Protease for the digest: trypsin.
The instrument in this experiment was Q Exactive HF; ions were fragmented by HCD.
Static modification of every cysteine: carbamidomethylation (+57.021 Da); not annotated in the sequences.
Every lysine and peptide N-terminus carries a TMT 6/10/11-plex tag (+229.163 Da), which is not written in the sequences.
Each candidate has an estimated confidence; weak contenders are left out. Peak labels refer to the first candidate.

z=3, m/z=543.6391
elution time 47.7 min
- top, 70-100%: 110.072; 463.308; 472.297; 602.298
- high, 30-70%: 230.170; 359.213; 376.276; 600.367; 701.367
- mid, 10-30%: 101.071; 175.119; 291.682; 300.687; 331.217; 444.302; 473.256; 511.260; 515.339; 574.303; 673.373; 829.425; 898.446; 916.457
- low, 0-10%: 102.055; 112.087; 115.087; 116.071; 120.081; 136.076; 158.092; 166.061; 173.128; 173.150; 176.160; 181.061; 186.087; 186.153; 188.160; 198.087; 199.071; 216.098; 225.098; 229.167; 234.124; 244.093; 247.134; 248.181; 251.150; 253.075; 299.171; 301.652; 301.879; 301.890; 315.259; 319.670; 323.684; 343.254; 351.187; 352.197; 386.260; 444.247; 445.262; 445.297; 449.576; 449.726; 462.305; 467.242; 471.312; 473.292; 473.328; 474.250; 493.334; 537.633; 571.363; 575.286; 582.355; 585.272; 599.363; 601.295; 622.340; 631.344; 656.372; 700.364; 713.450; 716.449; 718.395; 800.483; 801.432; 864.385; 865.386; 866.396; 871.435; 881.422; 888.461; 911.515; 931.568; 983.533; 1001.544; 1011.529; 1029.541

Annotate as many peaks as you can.
ion	m/z
imm(Q)	101.071
imm(E)	102.055
imm(H)	110.072
int QS-H2O	198.087
int QS	216.098
int HS	225.098
cleaved tag	230.170
int NE	244.093
int LH	251.150
y3-H2O²⁺	291.682
y3²⁺	300.687
a1	331.217
b1	359.213
y1	376.276
a2	445.262
y2-H2O	445.297
y2	463.308
b2	473.256
precursor-H2O³⁺	537.633
a3	574.303
b8-NH3²⁺	575.286
y3-H2O	582.355
b3-NH3	585.272
y3	600.367
b3	602.298
a4	673.373
b4	701.367
y4	713.450
y5	800.483
a5	801.432
b5	829.425
a6	888.461
b6-H2O	898.446
y6-NH3	911.515
b6	916.457
a7	1001.544
b7-H2O	1011.529
b7	1029.541

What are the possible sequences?
  ENEVQSLHSK | confident

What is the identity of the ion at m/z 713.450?
The peak at m/z 713.450 is assigned to y4, which represents the last 4 residues (LHSK), charge 1+.